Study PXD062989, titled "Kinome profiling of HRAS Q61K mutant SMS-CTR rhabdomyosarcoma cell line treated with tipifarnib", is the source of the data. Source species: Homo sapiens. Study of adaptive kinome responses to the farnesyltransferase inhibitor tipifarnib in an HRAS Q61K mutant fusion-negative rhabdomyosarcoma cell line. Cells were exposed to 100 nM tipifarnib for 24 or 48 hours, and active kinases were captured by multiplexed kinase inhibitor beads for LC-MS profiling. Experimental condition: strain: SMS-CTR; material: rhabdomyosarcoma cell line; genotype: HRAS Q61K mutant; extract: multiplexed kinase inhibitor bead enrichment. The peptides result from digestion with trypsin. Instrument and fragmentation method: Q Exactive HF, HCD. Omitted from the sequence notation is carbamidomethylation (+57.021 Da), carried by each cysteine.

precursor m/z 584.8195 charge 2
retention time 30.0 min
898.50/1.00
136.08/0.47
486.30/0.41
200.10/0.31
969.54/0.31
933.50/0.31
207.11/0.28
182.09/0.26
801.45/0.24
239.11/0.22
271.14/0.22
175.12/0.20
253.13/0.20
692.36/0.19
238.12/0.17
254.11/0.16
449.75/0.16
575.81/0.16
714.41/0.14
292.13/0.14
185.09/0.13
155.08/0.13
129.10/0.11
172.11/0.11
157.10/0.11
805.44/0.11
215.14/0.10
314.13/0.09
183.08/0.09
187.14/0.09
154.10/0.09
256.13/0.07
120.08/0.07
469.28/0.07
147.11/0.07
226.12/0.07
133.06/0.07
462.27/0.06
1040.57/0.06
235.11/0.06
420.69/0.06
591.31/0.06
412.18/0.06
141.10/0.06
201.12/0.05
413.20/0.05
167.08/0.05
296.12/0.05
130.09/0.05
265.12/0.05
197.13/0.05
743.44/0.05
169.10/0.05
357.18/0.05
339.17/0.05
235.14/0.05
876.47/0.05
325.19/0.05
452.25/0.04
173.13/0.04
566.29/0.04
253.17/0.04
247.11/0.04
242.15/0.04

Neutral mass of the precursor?
In daltons, 1167.624, from (m/z − 1.00728) × 2.

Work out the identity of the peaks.
y1 (175.12), y4 (486.30), y6 (714.41), y7 (801.45), y8 (898.50), y8 2+ (449.75), y9 (969.54), y10 (1040.57), b2 (200.10), b3 (271.14), y4-NH3 (469.28), b2-H2O (182.09), b2-NH3 (183.08), b3-H2O (253.13), b3-NH3 (254.11), a2 (172.11), prec-H2O 2+ (575.81), AP-CO internal (141.10), PS-CO internal (157.10), PS-H2O internal (167.08), AP internal (169.10), PS internal (185.09), TL-CO internal (187.14), VP internal (197.13), TL internal (215.14), APS-H2O internal (238.12), APS internal (256.13), PSE-H2O internal (296.12), PSE internal (314.13), PSEV internal (413.20)

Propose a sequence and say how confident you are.
QAAPSEVPTLR
Confidence: 0.99
Lower-ranked matches: none in contention

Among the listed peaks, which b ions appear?
b2 and b3.

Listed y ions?
y1, y4, y6, y7, y8, y9 and y10.

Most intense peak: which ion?
That peak, m/z 898.50, is y8: the last 8 residues (PSEVPTLR), charge 1+.

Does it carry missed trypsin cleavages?
Zero.